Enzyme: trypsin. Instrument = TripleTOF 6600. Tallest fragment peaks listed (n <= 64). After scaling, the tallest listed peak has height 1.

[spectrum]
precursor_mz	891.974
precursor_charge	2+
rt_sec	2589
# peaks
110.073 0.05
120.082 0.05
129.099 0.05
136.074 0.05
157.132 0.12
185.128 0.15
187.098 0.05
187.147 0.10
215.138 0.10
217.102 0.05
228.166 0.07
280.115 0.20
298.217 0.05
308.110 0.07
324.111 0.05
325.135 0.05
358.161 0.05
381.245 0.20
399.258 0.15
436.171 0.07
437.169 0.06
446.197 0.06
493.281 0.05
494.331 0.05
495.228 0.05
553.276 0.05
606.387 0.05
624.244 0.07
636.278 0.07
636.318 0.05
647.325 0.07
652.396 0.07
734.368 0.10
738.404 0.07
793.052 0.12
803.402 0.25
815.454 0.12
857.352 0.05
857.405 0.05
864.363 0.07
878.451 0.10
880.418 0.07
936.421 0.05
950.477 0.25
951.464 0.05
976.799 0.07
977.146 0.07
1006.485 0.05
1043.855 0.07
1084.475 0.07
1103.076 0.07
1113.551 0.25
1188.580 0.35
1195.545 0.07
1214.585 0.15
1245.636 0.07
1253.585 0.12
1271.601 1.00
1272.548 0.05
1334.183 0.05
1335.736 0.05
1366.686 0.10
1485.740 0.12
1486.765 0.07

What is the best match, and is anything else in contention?
ALITIGTYFPEMIASR, probability 99%

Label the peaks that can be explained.
imm. F = 120.08; imm. Y = 136.07; a2 = 157.13; b2 = 185.13; internal IT = 215.14; b3 = 298.22; b4-H2O = 381.25; b4 = 399.26; b5-H2O = 494.33; y11^2 = 636.32; b7-H2O = 652.40; y13-H2O^2 = 734.37; y7 = 803.40; b8-H2O = 815.45; y8 = 950.48; y9 = 1113.55; y10 = 1214.59; y11-H2O = 1253.59; y11 = 1271.60; y12-H2O = 1366.69; y13 = 1485.74

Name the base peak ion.
Assignment for m/z 1271.601: y11, i.e. the last 11 residues (GTYFPEMIASR), charge 1+.